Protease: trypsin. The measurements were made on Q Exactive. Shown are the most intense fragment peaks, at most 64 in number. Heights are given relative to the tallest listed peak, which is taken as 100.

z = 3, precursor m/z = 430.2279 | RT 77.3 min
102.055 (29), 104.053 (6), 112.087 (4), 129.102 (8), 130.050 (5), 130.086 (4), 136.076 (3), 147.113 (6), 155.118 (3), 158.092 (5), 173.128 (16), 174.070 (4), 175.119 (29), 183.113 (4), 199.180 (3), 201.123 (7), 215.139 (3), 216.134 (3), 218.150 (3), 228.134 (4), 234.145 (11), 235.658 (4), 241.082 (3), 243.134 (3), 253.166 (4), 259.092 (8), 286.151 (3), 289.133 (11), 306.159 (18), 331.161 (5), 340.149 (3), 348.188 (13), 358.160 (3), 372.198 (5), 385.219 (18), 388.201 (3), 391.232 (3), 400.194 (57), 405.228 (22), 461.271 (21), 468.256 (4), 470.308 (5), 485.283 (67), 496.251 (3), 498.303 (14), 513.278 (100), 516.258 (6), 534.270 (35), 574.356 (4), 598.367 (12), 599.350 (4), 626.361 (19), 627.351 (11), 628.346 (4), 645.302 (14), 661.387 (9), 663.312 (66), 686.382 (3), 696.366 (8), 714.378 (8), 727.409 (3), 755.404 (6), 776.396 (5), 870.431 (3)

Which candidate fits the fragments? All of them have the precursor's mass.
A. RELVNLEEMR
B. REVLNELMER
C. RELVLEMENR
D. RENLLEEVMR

It's D: RENLLEEVMR. Count of matched b and y ions: 4 for A, 4 for B, 3 for C and 11 for D.

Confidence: 0.99
Interpreted peaks:
102.055,immonium E
104.053,immonium M
112.087,immonium R-NH3
158.092,y1-NH3
175.119,y1
215.139,internal-LE-CO
228.134,internal-NL
241.082,internal-EE-H2O
243.134,internal-LE
259.092,internal-EE
286.151,b2
289.133,y2-NH3
306.159,y2
340.149,internal-EEV-H2O
358.160,internal-EEV
372.198,a3
388.201,y3-NH3
400.194,b3
405.228,y3
485.283,a4
496.251,b4-NH3
513.278,b4
516.258,y4-H2O
534.270,y4
598.367,a5
626.361,b5
645.302,y5-H2O
663.312,y5
727.409,a6
755.404,b6
776.396,y6